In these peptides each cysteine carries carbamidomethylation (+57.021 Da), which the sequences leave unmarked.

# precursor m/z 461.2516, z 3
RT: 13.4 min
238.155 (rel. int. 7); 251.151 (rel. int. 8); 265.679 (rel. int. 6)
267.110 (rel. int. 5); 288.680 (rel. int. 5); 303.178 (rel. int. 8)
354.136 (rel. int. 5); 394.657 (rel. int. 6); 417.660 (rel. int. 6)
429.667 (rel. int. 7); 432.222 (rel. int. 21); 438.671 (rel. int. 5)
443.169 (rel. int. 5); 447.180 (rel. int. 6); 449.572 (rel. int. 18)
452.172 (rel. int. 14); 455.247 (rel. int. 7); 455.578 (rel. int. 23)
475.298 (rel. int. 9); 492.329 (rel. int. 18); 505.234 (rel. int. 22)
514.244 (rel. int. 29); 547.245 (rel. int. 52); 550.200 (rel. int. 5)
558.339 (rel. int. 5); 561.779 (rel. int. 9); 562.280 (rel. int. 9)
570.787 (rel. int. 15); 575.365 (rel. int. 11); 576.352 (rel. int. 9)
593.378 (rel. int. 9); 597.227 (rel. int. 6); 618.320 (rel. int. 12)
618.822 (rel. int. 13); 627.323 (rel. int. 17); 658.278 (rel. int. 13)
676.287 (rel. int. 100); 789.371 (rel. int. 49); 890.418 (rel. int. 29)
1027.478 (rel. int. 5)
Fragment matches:
ion	m/z
b4-NH3^2	238.16
int. IH	251.15
b5-NH3^2	288.68
y2	303.18
y3	432.22
precursor-H2O^3	455.25
precursor-NH3^3	455.58
b4-NH3	475.30
b4	492.33
y8-H2O^2	505.23
y8^2	514.24
y4	547.25
y9-H2O^2	561.78
y9-NH3^2	562.28
y9^2	570.79
b5-H2O	575.37
b5-NH3	576.35
b5	593.38
y10-H2O^2	618.32
y10-NH3^2	618.82
y10^2	627.32
y5-H2O	658.28
y5	676.29
y6	789.37
y7	890.42
y8	1027.48
Peptide call: KIIHTLEDEQR, firm, 99%
Molecular formula: C59H100N18O20
Monoisotopic mass: 1380.7361 Da
Mass error: -2.3 ppm
Observed mass: 1380.733 Da

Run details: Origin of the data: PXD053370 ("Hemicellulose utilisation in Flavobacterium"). The sample originates from Flavobacterium sp. F52. Sample conditions: strain: DSM2064 (UW101); material: whole cells; medium: minimal A medium with xyloglucan. Proteins were subjected to digestion with trypsin. Instrument used: Orbitrap Fusion.